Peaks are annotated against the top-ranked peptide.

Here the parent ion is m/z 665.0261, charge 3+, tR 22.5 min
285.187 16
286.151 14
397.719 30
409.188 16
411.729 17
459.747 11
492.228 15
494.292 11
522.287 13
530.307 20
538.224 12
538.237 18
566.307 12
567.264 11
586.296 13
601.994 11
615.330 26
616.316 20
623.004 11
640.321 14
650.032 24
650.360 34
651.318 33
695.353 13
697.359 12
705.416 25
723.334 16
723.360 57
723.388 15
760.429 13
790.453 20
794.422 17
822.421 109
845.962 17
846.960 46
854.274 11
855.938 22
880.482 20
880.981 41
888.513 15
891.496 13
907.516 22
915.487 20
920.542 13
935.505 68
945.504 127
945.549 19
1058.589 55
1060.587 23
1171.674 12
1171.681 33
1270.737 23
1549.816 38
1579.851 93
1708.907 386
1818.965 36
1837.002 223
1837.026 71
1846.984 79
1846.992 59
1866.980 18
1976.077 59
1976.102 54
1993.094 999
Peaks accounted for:
409.188	internal GDHV
459.747	b_8-NH3++
586.296	b_5
695.353	a_6
697.359	b_12++
723.334	b_6
760.429	y_6
794.422	a_7
822.421	b_7
845.962	y_15-H2O++
880.482	b_15++
880.981	b_15++ 13C
907.516	a_8
915.487	b_16-NH3++
935.505	b_8
945.504	y_8
1058.589	y_9
1171.674	y_10
1270.737	y_11
1549.816	b_13
1579.851	y_14
1708.907	y_15
1818.965	y_16-H2O
1837.002	y_16
1846.984	b_16
1993.094	prec
Best hit: [Carbamidomethyl]-VKEGDHVIIGQC[Carbamidomethyl]RPLSK
P(correct): 65%
Close rivals: VK[Carbamidomethyl]EGDHVIIGQC[Carbamidomethyl]RPLSK (15%)
The site of the modification is ambiguous.
From protein: Small ribosomal subunit protein uS17x (RPS11C, P42733) | Position in protein: 118-134 | Measured neutral mass: 1992.056 Da

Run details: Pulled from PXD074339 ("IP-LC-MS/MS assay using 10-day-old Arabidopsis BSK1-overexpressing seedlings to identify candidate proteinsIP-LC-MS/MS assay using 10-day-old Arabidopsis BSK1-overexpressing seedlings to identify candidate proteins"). Organism: Arabidopsis thaliana. Sample conditions: material: seedlings; time: 10 days; extract: anti-GFP immunoprecipitation. Peptides were generated by digestion with trypsin. Acquired on timsTOF Pro with CID.